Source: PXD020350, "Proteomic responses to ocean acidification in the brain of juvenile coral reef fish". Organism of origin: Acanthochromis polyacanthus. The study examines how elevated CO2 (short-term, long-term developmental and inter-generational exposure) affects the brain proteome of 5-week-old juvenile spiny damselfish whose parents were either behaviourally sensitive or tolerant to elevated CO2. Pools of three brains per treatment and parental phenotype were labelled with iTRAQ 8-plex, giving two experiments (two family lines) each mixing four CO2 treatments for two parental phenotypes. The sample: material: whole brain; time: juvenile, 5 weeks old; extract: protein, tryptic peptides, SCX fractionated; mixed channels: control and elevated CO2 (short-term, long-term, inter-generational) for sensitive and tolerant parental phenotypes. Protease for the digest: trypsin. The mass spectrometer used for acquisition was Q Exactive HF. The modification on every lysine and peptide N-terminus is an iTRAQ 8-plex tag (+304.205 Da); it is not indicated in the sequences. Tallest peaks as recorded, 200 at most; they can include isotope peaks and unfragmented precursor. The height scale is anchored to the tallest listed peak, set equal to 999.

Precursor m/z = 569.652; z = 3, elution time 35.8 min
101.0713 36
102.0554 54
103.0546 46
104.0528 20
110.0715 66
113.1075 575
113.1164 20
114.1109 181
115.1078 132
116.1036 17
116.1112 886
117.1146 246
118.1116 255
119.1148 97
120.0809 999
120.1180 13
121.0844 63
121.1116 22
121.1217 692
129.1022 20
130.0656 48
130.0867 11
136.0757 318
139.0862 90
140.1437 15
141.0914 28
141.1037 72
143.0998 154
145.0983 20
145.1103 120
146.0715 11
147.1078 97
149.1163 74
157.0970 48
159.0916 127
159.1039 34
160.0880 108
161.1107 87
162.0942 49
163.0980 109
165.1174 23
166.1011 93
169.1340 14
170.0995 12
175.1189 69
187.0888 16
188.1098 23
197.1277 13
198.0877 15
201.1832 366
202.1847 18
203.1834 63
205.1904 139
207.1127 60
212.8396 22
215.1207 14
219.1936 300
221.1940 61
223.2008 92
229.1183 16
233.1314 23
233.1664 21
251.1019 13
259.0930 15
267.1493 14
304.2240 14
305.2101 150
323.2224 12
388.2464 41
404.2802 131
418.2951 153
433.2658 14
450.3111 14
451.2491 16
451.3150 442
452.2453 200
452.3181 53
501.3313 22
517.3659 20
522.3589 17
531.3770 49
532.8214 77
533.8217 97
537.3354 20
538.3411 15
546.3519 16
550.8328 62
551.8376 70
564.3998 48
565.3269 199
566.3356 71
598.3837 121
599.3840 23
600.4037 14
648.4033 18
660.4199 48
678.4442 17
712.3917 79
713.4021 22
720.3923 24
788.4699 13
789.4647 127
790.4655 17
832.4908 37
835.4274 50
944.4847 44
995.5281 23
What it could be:
1. M(ox)LFYSFFK (very strong)
Modifications: oxidation on M1; Matched intensity: 48%; Neutral mass: 1705.934 Da; Order taken from the database: S5-F6
Labelled peaks:
- Imm-M, 104.0528
- reporter ion, 113.1075
- reporter ion, 113.1164
- reporter ion, 114.1109
- reporter ion, 115.1078
- reporter ion, 116.1036
- reporter ion, 116.1112
- reporter ion, 117.1146
- reporter ion, 118.1116
- reporter ion, 119.1148
- reporter ion, 120.1180
- reporter ion, 121.1116
- reporter ion, 121.1217
- Imm-Y, 136.0757
- whole tag, 305.2101
- y1, 451.3150
- b1, 452.2453
- y1 13C, 452.3181
- b2-CH4SO, 501.3313
- a2, 537.3354
- a2 13C, 538.3411
- b2, 565.3269
- b2 13C, 566.3356
- y2, 598.3837
- y2 13C, 599.3840
- b3, 712.3917
- y4, 832.4908
- b5-H2O, 944.4847